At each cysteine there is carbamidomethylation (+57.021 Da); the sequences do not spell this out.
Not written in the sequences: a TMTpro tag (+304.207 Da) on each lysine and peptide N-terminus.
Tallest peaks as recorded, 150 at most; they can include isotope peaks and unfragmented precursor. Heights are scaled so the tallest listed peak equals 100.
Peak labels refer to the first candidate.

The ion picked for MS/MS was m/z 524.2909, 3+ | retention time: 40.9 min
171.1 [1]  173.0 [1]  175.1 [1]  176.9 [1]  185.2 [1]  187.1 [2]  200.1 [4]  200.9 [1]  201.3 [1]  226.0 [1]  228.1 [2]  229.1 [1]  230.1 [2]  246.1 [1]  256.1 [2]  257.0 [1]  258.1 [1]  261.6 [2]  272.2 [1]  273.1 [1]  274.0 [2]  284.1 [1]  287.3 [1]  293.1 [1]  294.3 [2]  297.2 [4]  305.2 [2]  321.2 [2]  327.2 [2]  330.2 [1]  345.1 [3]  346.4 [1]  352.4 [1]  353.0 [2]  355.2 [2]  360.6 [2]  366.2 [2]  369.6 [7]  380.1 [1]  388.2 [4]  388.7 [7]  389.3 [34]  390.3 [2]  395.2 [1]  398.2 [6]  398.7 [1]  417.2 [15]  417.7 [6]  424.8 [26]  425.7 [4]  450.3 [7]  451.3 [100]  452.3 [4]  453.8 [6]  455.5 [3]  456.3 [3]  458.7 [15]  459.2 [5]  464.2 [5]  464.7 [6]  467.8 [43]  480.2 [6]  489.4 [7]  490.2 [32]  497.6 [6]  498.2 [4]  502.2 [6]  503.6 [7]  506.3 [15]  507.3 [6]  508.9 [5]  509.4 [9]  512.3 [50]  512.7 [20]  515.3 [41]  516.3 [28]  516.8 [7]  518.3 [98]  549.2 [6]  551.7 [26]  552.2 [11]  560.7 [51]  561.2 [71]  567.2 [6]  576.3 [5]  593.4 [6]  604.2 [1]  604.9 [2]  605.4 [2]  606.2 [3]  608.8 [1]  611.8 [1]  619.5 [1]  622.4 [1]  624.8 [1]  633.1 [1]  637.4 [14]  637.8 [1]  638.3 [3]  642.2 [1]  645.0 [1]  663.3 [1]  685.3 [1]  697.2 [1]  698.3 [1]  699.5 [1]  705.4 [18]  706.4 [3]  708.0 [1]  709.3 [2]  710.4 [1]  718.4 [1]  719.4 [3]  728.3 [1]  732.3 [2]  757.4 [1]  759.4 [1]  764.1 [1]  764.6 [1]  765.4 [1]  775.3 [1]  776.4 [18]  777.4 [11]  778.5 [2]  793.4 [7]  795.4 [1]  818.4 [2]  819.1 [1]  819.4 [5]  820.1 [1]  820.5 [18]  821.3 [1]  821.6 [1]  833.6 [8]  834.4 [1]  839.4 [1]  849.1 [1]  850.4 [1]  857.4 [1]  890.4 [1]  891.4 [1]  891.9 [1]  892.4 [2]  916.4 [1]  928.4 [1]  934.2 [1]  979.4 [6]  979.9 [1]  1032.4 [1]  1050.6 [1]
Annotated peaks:
  451.3 y(1)
  518.3 precursor-H2O³⁺
  561.2 b(9)²⁺
  467.8 b(7)²⁺
  551.7 b(9)-H2O²⁺
  424.8 y(6)-H2O²⁺
  776.4 b(5)
  705.4 b(4)
  458.7 b(7)-H2O²⁺
  417.2 b(6)²⁺
  637.4 y(3)
  777.4 b(5) isotope
  833.6 b(6)
  388.7 b(5)²⁺
  369.6 y(4)²⁺
  398.2 y(5)²⁺
  576.3 b(3)
  498.2 y(7)²⁺
  452.3 y(1) isotope
  706.4 b(4) isotope
  834.4 b(6) isotope
Peptide call: AAEEAGTDAK - 0.99
Mods: only the fixed ones | Molecular formula: C54[13C]14H113N13[15N]4O24 | Theoretical neutral mass: 1569.8495 Da | Precursor error: +0.8 ppm | Bonds covered: 6 of 9 | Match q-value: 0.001 | Organism: Streptomyces formicae | Stretches of unproven order: A1-E3, D8-A9

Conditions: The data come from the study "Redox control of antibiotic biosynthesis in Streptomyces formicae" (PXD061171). The biological source of the sample is Streptomyces formicae. Recorded for this sample: material: whole-cell biomass; medium: SFM agar; time: 5 days growth. Digested with trypsin. Data were collected with CID fragmentation on Orbitrap Eclipse. Fragment masses are of low resolution, good to about 0.5 m/z.